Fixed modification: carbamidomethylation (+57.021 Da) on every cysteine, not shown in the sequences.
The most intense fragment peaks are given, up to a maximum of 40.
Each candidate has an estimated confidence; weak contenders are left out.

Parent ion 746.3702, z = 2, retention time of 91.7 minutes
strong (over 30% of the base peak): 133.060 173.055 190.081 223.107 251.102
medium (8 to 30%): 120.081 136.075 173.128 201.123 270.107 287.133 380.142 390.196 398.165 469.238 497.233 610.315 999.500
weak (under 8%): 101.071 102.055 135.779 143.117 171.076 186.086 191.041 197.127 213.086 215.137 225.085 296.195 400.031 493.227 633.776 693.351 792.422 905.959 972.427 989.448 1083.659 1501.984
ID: SYELPDGQVITVGN - 99%
Theoretical neutral mass: 1490.7253 Da
Mass error: +0.4 ppm
Intensity explained: 84%
Backbone bonds with an ion: 7 of 13
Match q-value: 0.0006
Observed mass: 1490.726 Da
Cleavage: one end was not made by the enzyme
Order taken from the database: S1-Y2, P5-V9, T11-V12
Annotated peaks: imm Q (101.071), imm E (102.055), y(1) (133.060), imm Y (136.075), y(2)-NH3 (173.055), internal TV-CO (173.128), internal GQ (186.086), y(2) (190.081), internal IT-H2O (197.127), internal TV (201.123), internal PD (213.086), internal IT (215.137), a(2) (223.107), b(2) (251.102), internal PDG (270.107), b(3) (380.142), y(4) (390.196), internal PDGQ (398.165), b(4) (493.227), internal PDGQV (497.233), internal PDGQVI (610.315), b(9)-NH3 (972.427), b(9) (989.448), y(10) (999.500)

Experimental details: Sample species: Brugia malayi. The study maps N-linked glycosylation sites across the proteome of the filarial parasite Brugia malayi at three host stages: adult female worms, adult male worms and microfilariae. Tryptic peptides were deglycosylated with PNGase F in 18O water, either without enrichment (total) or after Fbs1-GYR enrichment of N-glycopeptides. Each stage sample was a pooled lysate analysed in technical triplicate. Sample conditions: material: whole worms; time: adult female; treatment: PNGase F deglycosylation in 18O water; extract: total tryptic peptides (no enrichment). The sample was digested using trypsin. Spectra were recorded on Q Exactive using HCD fragmentation.